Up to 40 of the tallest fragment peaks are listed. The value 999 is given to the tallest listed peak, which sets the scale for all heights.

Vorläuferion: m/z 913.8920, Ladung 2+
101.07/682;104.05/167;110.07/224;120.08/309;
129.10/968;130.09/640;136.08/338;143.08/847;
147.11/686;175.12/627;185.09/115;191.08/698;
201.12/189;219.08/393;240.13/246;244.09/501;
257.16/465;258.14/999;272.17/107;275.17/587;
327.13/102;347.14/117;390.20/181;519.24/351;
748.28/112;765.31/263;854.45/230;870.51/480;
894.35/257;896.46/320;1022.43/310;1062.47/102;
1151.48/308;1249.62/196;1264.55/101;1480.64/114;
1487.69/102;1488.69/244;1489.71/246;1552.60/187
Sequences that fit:
1. SMQDTLEKEMDEDQK	high
PTMs: none
Theoretical neutral mass: 1825.7710 Da
Precursor error: -0.8 ppm
Matched intensity: 65%
From protein: Uncharacterized protein (PCOR1329_LOCUS60932, A0ABN9VT98)
Observed mass: 1825.769 Da
Peak annotations:
101.07	Imm-Q
104.05	Imm-M
129.10	y1-H2O
130.09	y1-NH3
147.11	y1
191.08	a2
219.08	b2
244.09	internal QD
257.16	y2-H2O
258.14	y2-NH3
275.17	y2
347.14	b3
390.20	y3
519.24	y4
748.28	y6-NH3
765.31	y6
894.35	y7
1022.43	y8
1062.47	b9
1151.48	y9
1264.55	y10
1480.64	y12
1552.60	b13

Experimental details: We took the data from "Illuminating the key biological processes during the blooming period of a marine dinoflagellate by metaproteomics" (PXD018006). Sampled organism(s): Prorocentrum donghaiense. Sample conditions: material: cells (field phytoplankton); setting: coastal sea, dinoflagellate bloom area; extract: tryptic peptides, high-pH reversed-phase fraction. Digested with trypsin. Run on Q Exactive HF, fragmented with HCD.